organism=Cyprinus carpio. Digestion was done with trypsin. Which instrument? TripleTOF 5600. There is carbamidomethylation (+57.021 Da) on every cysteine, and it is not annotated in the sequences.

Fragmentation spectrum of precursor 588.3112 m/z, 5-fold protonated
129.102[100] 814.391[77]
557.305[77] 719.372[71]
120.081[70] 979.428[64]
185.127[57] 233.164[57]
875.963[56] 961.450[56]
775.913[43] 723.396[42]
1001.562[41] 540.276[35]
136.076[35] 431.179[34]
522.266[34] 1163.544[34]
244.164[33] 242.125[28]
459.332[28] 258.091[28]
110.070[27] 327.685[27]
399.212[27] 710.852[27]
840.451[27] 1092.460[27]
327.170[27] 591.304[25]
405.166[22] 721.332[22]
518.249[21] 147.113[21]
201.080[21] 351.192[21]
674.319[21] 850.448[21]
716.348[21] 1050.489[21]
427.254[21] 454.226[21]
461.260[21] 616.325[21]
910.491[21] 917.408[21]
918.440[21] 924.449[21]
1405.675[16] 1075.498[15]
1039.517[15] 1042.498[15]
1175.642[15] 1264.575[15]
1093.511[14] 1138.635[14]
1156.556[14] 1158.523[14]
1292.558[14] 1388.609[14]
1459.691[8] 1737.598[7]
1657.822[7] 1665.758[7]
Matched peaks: 110.070 -> imm H; 120.081 -> imm F; 129.102 -> y1-H2O; 147.113 -> y1; 327.685 -> b7(2+); 427.254 -> int(IIAE); 459.332 -> y4; 518.249 -> int(PCFI); 540.276 -> b6-NH3; 557.305 -> b6; 710.852 -> y13-NH3(2+); 719.372 -> y13(2+); 775.913 -> y14(2+); 814.391 -> b8; 840.451 -> y15(2+); 875.963 -> y16(2+); 961.450 -> b9; 1001.562 -> y9; 1138.635 -> y10
Match: KIGGSNPCFIIAEIGQNHQGDIEIAKK (90%)
PTMs: only the fixed ones; Molecular formula: C128H209N37O40S; Mass error: +0.6 ppm; Explained intensity: 44%; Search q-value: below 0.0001